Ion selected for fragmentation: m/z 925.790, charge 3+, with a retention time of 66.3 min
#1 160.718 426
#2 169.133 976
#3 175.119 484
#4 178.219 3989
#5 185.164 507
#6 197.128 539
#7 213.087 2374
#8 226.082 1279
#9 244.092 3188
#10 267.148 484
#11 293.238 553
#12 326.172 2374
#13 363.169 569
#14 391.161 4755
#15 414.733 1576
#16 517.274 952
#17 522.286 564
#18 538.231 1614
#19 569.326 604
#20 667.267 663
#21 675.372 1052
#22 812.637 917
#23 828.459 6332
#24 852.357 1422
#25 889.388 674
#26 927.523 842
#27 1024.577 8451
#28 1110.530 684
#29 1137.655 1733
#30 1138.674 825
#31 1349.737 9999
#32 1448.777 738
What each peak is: y1 175.119; y5 517.274; y8 828.459; y8(2+) 414.733; y9 927.523; y10 1024.577; y11 1137.655; y11(2+) 569.326; y13 1349.737; y13(2+) 675.372; b2 244.092; b3 391.161; b4 538.231; b5 667.267; b7 852.357; b2-18 226.082; a3 363.169; internal VP-28 169.133; internal VP 197.128; internal PD 213.087; internal PDL 326.172
Putative peptide: (fo)-SQFFEQGSSDSVVPDLPVPTISAPSR 0.40 / anything else 0.60

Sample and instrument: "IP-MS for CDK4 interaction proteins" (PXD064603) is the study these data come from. Organism: Homo sapiens. Experimental condition: strain: HEK-293T; material: cells; genotype: Flag-CDK4 overexpression; treatment: anti-Flag immunoprecipitation; time: 48 h after transfection; extract: Flag M2-agarose pull-down, SDS-PAGE. The enzyme used for digestion was trypsin. Fragmentation was carried out by HCD, with Orbitrap Fusion Lumos as the instrument.